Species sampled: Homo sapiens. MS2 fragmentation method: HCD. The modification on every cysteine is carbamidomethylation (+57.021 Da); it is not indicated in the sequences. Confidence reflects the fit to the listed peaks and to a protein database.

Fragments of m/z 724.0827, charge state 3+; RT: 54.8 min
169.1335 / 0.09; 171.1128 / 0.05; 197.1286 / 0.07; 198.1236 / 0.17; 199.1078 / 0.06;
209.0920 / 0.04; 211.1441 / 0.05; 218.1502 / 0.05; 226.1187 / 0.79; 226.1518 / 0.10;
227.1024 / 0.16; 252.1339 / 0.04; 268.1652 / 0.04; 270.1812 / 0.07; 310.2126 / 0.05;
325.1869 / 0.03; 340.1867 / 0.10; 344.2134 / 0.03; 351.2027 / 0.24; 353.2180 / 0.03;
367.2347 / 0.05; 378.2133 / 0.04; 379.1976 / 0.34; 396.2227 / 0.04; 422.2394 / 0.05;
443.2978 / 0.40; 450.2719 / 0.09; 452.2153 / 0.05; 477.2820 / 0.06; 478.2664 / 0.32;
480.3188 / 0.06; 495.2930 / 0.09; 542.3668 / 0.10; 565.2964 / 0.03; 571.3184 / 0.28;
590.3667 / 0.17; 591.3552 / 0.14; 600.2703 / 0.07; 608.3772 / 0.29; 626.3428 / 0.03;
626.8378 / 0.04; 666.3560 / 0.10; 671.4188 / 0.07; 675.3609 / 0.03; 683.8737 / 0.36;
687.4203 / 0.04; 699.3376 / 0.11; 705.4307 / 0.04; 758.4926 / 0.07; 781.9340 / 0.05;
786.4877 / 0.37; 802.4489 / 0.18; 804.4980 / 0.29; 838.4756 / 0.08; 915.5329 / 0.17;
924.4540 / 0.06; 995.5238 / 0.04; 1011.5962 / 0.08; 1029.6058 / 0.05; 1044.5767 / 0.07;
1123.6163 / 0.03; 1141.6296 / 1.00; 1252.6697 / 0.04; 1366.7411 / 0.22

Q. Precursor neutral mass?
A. Multiplying (m/z − 1.00728) by 3 gives a neutral mass of 2169.226 Da.

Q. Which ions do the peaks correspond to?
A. 218.15: y2; 443.30: y4; 542.37: y5; 802.45: y7; 915.53: y8; 1044.58: y9; 1141.63: y10; 571.32: y10++; 1366.74: y12; 683.87: y12++; 781.93: y14++; 838.48: y15++; 226.12: b2; 396.22: b4; 495.29: b5; 608.38: b6; 705.43: b7; 804.50: b8; 1029.61: b10; 1123.62: y10-H2O; 1252.67: y11-NH3; 626.34: y11-H2O++; 626.84: y11-NH3++; 675.36: y12-NH3++; 209.09: b2-NH3; 378.21: b4-H2O; 379.20: b4-NH3; 477.28: b5-H2O; 478.27: b5-NH3; 590.37: b6-H2O; 591.36: b6-NH3; 687.42: b7-H2O; 786.49: b8-H2O; 1011.60: b10-H2O; 198.12: a2; 169.13: int. PV-CO; 171.11: int. AV; 197.13: int. PV; 199.11: int. PE-CO; 211.14: int. LP; 227.10: int. PE; 268.17: int. PAV; 270.18: int. AVV; 310.21: int. VLP; 325.19: int. VPQ; 340.19: int. PEI; 367.23: int. PAVV; 422.24: int. PVPQ; 452.22: int. PQPE; 480.32: int. PAVVL; 565.30: int. PQPEI; 600.27: int. PEIME; 699.34: int. PEIMEV

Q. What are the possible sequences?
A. QPAVVLPVPQPEIMEVPKAK (prob. 98%)

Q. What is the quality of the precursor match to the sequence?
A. The theoretical value, m/z 724.0817, yields a relative error of +1.4 ppm.

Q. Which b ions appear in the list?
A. b2, b4, b5, b6, b7, b8 and b10.

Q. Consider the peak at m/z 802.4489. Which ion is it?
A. That's y7 at m/z 802.4489, in other words the last 7 residues (MEVPKAK), charge 1+.

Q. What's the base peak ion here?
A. m/z 1141.6296 is assigned as y10, that is, the last 10 residues (PEIMEVPKAK), charge 1+.